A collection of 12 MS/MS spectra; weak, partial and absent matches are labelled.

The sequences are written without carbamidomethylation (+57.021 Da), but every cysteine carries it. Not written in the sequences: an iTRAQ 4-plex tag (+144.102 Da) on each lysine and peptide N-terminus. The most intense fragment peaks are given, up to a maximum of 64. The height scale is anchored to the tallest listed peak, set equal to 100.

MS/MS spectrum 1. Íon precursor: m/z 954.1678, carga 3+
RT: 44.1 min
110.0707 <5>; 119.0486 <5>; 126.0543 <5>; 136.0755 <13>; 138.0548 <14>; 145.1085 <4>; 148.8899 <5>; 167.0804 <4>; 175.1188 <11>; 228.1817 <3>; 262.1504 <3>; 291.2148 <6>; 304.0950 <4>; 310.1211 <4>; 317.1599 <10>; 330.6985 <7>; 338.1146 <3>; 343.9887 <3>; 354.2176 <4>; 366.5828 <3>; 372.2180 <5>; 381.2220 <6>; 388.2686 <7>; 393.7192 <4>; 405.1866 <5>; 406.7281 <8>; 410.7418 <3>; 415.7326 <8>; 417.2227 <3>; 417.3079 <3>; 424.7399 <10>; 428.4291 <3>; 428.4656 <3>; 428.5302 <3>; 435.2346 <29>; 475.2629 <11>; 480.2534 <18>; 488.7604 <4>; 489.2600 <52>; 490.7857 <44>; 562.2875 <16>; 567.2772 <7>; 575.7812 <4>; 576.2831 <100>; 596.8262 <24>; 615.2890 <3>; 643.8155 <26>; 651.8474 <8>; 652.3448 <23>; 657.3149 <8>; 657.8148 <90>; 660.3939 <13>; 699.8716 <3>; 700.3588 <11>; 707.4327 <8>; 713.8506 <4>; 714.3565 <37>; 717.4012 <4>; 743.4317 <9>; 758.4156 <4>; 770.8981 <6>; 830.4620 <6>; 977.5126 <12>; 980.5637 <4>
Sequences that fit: not identified
Precursor neutral mass: 2859.482 Da

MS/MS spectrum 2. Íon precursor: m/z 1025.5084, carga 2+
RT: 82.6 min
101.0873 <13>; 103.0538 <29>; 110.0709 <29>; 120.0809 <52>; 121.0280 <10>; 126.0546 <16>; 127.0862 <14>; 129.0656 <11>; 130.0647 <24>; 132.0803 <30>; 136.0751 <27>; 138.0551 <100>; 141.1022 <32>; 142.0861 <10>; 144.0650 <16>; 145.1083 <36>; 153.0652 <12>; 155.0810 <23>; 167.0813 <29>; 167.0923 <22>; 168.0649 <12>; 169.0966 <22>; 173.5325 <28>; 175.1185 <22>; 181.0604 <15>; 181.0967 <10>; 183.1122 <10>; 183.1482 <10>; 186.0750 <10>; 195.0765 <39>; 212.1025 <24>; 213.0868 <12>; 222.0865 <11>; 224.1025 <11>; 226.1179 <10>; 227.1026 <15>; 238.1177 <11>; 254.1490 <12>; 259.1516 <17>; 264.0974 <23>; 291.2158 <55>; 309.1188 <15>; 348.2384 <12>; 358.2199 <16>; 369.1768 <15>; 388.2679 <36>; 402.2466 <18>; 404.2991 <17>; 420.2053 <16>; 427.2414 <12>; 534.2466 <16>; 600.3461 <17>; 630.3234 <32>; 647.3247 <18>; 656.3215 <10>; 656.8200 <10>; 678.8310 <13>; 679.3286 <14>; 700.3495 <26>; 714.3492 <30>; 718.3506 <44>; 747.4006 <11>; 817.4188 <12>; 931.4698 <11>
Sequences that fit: no reliable match
Precursor neutral mass: 2049.002 Da

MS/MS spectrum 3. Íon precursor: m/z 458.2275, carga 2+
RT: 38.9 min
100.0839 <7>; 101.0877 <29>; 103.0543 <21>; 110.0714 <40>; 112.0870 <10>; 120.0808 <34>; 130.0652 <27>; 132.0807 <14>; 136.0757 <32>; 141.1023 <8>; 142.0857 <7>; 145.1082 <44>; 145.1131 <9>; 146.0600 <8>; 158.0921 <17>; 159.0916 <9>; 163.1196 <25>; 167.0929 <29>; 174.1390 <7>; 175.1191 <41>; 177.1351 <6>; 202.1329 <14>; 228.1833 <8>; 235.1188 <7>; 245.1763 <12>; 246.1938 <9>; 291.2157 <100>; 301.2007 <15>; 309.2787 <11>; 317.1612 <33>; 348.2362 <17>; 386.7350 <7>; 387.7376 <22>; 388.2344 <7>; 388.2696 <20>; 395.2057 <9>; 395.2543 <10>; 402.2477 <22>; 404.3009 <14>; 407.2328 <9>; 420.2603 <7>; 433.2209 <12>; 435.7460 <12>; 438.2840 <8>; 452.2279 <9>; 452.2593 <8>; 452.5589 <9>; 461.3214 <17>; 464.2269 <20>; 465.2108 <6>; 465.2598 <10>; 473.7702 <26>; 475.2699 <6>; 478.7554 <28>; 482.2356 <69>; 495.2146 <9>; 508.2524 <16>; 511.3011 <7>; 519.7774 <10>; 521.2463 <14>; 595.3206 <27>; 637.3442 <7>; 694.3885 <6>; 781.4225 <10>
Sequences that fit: not identified
Precursor neutral mass: 914.440 Da

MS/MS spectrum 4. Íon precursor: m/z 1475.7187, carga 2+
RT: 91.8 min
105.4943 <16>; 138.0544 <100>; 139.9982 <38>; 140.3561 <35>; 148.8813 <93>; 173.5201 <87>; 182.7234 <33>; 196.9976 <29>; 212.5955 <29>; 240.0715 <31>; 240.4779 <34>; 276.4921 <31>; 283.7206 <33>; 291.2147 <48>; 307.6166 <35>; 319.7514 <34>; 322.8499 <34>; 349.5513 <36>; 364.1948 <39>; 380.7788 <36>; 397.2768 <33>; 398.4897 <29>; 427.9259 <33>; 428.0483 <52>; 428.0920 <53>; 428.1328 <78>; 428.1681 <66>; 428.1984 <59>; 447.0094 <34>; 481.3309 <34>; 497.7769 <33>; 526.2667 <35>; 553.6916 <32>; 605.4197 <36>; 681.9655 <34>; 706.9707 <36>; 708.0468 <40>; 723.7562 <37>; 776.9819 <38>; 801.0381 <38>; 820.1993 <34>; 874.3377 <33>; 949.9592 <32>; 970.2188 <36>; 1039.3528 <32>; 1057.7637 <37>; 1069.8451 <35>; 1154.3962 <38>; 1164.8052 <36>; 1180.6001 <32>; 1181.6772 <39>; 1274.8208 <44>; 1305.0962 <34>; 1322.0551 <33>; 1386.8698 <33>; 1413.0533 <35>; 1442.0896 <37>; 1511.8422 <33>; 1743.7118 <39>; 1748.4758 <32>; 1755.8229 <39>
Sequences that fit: no peptide assigned
Precursor neutral mass: 2949.423 Da

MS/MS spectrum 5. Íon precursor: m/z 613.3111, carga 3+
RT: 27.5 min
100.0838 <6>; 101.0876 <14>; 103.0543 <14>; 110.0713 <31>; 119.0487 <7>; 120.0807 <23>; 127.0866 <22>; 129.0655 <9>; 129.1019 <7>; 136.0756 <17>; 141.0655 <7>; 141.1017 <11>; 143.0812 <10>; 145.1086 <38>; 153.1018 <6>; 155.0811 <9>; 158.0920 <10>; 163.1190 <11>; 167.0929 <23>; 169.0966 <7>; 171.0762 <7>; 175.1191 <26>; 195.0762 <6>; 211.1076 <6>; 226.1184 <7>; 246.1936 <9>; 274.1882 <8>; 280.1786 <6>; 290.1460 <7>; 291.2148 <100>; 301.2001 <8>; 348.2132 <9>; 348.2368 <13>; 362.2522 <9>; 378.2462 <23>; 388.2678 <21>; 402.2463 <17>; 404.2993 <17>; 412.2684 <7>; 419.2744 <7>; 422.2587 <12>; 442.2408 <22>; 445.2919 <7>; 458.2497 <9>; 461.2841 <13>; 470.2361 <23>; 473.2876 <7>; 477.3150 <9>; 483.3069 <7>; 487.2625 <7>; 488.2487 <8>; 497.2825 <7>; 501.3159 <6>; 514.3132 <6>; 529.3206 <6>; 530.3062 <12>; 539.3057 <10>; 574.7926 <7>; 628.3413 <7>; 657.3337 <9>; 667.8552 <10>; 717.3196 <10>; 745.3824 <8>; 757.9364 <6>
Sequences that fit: unidentified
Precursor neutral mass: 1836.911 Da

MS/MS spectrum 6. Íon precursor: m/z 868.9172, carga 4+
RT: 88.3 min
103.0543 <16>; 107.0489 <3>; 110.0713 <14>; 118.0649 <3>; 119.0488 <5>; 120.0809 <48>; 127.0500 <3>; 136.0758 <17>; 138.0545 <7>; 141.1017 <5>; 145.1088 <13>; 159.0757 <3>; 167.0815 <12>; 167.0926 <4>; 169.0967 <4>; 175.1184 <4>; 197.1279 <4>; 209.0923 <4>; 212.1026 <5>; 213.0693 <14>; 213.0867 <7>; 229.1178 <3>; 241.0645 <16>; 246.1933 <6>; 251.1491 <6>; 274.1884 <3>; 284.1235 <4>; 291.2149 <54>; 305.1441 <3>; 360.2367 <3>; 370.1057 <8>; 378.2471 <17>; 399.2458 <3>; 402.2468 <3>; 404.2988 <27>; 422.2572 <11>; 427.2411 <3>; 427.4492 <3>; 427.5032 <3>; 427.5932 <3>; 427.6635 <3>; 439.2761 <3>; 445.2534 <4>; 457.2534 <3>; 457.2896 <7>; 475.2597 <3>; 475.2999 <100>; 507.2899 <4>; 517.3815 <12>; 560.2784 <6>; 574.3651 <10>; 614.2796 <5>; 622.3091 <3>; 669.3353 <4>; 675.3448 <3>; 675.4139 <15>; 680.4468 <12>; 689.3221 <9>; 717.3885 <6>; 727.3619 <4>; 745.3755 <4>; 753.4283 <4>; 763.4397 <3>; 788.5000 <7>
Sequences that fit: {"SPQETYDVYCYVDHLDGDVFHLTVPSK": "90%"}
Share of listed intensity explained: 54%
Bond coverage: 7 of 26
Protein: Versican core protein (VCAN, P13611)
Taxon: Homo sapiens
Precursor neutral mass: 3471.640 Da
Annotation:
ion	m/z
H immonium	110.0713
F immonium	120.0809
Y immonium	136.0758
cleaved tag	145.1088
internal-VP	197.1279
internal-LD	229.1178
internal-HL	251.1491
y1-NH3	274.1884
y1	291.2149
y2-H2O	360.2367
y2	378.2471
b3	457.2534
y3-H2O	457.2896
y3	475.2999
y4	574.3651
b5-H2O	669.3353
y5	675.4139
y6	788.5000

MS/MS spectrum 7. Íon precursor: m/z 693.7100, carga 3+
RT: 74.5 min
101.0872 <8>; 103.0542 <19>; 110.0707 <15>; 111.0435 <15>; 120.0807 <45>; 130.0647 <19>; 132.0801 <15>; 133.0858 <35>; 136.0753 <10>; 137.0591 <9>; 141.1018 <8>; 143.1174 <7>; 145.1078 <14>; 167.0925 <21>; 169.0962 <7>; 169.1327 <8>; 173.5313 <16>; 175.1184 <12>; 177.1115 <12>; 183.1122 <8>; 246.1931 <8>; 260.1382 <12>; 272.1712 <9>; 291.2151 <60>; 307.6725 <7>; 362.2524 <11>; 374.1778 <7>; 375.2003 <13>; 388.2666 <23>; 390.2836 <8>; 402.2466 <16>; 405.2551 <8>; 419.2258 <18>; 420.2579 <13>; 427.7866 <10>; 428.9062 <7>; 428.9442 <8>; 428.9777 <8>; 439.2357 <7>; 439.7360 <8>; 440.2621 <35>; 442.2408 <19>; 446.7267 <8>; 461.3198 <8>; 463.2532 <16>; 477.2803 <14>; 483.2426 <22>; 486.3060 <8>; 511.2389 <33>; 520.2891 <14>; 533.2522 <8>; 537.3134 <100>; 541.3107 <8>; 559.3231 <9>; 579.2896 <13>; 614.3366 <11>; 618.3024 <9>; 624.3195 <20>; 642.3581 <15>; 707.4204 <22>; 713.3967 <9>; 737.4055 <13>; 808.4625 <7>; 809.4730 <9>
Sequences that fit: unidentified
Precursor neutral mass: 2078.108 Da

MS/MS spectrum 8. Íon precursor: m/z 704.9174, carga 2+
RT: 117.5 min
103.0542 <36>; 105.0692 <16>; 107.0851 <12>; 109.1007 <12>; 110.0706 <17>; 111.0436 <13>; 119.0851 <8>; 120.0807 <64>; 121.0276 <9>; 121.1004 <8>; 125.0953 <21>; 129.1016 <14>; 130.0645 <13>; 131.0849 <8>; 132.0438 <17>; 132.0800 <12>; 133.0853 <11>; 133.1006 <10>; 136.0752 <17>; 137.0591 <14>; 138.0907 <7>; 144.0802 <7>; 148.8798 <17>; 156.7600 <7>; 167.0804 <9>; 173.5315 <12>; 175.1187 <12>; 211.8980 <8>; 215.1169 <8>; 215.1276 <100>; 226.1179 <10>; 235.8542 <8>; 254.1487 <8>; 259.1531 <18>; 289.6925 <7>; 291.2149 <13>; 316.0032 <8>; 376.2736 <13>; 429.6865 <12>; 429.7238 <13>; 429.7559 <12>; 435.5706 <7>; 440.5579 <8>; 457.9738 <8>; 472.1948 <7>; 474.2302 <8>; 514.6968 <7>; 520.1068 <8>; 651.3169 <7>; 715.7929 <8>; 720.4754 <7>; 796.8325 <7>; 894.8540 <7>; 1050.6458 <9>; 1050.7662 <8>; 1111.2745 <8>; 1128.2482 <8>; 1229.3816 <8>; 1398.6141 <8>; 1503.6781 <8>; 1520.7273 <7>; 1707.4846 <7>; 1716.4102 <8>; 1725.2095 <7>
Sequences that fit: none found
Precursor neutral mass: 1407.820 Da

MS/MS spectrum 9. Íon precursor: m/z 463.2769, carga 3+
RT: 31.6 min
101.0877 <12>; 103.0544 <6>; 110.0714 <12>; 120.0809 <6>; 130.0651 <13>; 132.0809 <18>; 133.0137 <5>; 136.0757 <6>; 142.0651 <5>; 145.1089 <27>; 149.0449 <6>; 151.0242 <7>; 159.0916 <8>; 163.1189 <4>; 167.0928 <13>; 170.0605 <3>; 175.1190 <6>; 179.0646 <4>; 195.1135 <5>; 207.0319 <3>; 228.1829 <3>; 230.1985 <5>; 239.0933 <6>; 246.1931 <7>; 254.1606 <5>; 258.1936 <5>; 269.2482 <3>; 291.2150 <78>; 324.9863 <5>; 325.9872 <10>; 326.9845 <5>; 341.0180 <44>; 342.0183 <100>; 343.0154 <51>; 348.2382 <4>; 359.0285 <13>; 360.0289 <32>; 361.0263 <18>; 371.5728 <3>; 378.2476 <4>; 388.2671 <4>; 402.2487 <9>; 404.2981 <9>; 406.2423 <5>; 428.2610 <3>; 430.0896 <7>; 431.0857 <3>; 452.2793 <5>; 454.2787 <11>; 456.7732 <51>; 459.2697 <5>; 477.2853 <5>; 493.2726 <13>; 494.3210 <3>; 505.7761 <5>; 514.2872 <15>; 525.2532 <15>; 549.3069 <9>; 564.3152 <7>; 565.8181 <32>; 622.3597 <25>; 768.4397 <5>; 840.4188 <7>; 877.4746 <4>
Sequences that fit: {"LPRPSSLSDK": "75%", "anything else": "25%"}
Precursor neutral mass: 1386.809 Da
Annotation:
ion	m/z
cleaved tag	145.1089
y2-NH3 2+	195.1135
a1	230.1985
b1	258.1936
y1	291.2150
y2	406.2423
y3	493.2726
b3-NH3	494.3210
b9 2+	549.3069
y9 2+	565.8181
y7	877.4746

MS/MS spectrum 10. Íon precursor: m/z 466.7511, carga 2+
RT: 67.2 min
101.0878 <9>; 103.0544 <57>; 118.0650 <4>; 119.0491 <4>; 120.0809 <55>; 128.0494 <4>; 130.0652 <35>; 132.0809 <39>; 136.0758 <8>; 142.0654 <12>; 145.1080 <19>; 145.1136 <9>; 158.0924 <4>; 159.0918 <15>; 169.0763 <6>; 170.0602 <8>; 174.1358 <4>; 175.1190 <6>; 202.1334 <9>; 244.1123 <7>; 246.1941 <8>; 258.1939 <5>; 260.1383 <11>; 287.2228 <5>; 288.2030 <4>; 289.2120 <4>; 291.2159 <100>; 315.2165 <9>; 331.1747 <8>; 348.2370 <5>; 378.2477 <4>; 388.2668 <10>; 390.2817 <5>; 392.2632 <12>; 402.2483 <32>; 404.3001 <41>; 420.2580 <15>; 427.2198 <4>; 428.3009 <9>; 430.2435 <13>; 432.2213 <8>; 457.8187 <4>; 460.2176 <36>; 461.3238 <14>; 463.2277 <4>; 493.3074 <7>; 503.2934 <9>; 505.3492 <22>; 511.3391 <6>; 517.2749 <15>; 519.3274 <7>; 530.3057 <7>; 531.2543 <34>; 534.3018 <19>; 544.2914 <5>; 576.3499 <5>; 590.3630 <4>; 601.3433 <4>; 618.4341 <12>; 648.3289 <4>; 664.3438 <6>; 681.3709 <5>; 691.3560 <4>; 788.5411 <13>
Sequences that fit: none found
Precursor neutral mass: 931.488 Da

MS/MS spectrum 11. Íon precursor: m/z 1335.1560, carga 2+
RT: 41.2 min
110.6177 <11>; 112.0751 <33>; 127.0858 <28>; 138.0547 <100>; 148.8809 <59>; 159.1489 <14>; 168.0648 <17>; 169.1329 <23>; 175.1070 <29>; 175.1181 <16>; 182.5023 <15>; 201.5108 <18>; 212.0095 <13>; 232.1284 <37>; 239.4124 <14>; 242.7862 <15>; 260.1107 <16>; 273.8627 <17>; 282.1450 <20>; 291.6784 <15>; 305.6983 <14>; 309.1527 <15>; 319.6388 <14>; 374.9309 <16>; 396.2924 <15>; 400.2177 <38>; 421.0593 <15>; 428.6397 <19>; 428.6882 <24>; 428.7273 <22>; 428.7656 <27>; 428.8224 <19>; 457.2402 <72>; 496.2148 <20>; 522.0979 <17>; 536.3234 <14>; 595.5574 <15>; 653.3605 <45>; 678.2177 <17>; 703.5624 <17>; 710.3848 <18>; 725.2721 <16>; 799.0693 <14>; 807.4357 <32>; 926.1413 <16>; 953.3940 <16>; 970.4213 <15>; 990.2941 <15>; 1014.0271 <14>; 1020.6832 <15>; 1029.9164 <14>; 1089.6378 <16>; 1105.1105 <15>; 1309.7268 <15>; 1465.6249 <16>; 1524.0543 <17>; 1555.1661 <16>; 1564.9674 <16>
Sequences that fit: not identified
Precursor neutral mass: 2668.297 Da

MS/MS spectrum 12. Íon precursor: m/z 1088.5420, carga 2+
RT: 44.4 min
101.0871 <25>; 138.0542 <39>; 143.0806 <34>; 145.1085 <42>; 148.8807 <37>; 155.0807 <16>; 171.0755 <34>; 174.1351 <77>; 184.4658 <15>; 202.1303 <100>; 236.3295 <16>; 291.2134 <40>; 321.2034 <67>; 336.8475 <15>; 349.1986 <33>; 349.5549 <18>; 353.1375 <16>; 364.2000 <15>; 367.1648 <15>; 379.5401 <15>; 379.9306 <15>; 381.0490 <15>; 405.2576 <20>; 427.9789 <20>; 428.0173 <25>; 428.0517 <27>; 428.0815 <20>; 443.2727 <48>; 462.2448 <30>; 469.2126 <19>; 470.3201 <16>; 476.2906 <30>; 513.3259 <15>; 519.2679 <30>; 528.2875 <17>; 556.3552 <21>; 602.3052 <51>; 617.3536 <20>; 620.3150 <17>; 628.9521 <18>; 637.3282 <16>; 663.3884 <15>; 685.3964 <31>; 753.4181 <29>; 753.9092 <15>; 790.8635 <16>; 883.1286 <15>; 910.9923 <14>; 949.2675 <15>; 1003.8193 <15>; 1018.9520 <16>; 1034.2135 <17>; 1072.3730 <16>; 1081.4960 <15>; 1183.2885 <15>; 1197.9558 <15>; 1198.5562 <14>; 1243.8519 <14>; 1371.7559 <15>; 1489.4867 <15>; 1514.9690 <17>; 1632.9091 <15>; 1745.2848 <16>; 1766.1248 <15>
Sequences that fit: unassigned
Precursor neutral mass: 2175.069 Da

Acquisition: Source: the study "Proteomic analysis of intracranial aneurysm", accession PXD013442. The biological source of the sample is Homo sapiens. Pooled tissue disrupted in liquid nitrogen, lysed in 0.5% SDS/100 mM TEAB, BCA assay; serum pooled and depleted with MARS-14 column; iTRAQ labelling; LC-MS/MS on LTQ Orbitrap. The digesting enzyme was trypsin. Fragmentation by HCD; spectra measured on LTQ Orbitrap.